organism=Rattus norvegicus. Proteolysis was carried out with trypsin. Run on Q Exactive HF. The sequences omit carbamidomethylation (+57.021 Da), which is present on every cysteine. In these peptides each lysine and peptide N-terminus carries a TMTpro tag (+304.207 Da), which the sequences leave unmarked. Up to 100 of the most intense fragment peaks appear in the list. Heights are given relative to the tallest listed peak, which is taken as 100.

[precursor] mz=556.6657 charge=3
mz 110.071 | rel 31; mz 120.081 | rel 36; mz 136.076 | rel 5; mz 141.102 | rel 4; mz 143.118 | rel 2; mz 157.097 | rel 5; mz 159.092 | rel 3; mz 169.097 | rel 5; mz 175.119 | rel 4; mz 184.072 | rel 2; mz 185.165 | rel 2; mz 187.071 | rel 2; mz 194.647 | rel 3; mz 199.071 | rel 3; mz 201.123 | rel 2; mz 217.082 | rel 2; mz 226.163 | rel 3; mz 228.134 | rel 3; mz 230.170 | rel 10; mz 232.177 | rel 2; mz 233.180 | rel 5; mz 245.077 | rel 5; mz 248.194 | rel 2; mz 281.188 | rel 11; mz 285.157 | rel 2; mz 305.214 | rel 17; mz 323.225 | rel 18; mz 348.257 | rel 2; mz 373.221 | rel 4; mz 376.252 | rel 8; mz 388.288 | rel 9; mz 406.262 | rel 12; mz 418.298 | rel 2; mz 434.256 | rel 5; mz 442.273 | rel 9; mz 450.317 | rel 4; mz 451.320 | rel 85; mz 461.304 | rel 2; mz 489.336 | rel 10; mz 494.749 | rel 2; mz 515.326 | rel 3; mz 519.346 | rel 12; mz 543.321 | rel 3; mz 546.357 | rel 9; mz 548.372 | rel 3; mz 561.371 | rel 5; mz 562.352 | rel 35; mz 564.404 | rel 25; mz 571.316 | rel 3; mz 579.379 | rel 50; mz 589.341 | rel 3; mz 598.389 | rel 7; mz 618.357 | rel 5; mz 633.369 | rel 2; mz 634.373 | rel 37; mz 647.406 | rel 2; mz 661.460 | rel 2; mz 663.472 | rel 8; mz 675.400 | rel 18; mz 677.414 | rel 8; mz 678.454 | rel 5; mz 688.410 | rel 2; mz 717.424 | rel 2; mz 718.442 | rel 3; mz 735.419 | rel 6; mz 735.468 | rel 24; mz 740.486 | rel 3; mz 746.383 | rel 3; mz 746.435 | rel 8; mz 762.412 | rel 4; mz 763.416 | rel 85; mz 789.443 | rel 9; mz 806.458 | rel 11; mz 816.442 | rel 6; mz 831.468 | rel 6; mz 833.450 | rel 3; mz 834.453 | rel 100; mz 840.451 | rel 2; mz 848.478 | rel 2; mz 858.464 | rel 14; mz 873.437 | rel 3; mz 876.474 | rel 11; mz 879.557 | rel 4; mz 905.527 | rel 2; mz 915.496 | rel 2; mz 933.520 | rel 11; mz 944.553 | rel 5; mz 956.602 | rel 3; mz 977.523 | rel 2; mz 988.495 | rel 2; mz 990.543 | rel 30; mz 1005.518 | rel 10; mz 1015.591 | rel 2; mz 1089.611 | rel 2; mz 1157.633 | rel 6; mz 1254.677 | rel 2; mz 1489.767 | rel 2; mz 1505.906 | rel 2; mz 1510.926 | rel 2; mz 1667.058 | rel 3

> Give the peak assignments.
157.097,int. VG
217.082,int. DE-28
226.163,y1^2
228.134,int. VQ
245.077,int. DE
285.157,int. GVQ
305.214,intact tag
406.262,b1
451.320,y1
519.346,b2
561.371,y2-18
562.352,y2-17
579.379,y2
634.373,b3
718.442,y4-17
735.419,a4
735.468,y4
763.416,b4
806.458,a5
816.442,b5-18
834.453,b5
905.527,a6
933.520,b6
990.543,b7
1089.611,b8

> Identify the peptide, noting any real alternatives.
- TLDEAVGVQK 99%

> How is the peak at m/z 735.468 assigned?
The ion at m/z 735.468 is y4, corresponding to the last 4 residues (GVQK), charge 1+.

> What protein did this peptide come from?
Ribosomal protein S6 kinase related (Bltp2, F1LSX1), residues 837 to 846; it is shared, with other genes numbering 1.

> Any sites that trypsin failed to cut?
Zero.

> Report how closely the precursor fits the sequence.
Taking 556.6656 as the calculated m/z, the error equals +0.1 ppm.